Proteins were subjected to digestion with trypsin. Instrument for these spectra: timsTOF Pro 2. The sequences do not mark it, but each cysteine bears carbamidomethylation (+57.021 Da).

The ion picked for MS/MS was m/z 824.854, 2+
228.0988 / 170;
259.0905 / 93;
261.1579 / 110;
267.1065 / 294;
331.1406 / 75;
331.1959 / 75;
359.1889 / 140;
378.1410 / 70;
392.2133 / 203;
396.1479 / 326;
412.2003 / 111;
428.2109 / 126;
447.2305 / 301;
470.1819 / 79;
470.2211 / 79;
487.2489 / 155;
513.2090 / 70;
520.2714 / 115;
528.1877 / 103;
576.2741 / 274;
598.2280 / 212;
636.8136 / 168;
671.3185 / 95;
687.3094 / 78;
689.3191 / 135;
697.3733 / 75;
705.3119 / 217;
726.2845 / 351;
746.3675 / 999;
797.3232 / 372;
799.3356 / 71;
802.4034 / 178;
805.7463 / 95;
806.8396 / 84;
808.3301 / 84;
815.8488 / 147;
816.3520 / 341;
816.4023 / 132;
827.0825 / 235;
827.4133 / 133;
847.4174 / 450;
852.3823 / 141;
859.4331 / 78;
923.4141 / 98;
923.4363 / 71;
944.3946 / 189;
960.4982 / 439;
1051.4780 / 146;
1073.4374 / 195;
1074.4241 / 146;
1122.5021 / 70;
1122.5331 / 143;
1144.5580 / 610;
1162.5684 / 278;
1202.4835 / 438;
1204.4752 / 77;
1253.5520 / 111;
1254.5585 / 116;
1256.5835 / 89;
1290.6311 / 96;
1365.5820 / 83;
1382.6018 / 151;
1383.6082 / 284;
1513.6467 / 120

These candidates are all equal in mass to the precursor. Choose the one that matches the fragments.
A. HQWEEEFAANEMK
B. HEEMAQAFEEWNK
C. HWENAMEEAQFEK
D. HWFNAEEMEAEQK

It is B, HEEMAQAFEEWNK.

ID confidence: 0.99
Fragment matches: 259.0905 int EE, 261.1579 y2, 267.1065 b2, 331.1406 int MAQ, 378.1410 b3-H2O, 396.1479 b3, 447.2305 y3, 576.2741 y4, 598.2280 b5, 687.3094 y5-H2O, 705.3119 y5, 726.2845 b6, 797.3232 b7, 815.8488 prec-H2O++, 816.3520 prec-NH3++, 852.3823 y6, 923.4363 y7, 944.3946 b8, 1051.4780 y8, 1073.4374 b9, 1122.5331 y9, 1202.4835 b10, 1253.5520 y10, 1254.5585 y10 isotope, 1365.5820 y11-NH3, 1382.6018 y11